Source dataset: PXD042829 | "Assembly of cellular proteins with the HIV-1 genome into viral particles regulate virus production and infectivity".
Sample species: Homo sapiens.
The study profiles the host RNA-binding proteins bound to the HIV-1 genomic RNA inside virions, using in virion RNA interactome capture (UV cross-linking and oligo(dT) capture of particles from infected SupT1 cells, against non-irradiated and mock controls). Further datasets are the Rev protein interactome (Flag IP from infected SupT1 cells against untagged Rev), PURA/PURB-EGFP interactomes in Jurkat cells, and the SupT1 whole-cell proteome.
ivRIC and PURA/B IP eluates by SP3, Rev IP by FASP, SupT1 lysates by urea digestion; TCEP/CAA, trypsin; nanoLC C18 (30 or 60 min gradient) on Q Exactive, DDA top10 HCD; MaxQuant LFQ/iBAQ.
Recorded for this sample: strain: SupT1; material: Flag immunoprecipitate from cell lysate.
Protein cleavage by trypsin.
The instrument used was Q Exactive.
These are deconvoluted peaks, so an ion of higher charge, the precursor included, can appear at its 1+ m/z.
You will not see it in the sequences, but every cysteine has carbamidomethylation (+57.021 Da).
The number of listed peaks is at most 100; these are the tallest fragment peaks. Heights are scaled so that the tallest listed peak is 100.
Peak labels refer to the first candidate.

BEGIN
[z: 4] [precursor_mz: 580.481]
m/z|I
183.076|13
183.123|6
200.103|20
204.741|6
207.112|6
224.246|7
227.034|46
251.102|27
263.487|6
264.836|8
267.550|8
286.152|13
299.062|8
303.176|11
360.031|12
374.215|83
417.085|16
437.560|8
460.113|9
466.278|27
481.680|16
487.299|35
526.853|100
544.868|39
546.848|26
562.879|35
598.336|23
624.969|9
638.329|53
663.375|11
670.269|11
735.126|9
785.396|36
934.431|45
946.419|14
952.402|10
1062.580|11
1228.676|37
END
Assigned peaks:
m/z 286.152: y2-NH3
m/z 303.176: y2
m/z 670.269: y11-H2O++
Sequence: TEPMDADDSNNCTGQNEHQR - low, 60%
Measured neutral mass: 2317.895 Da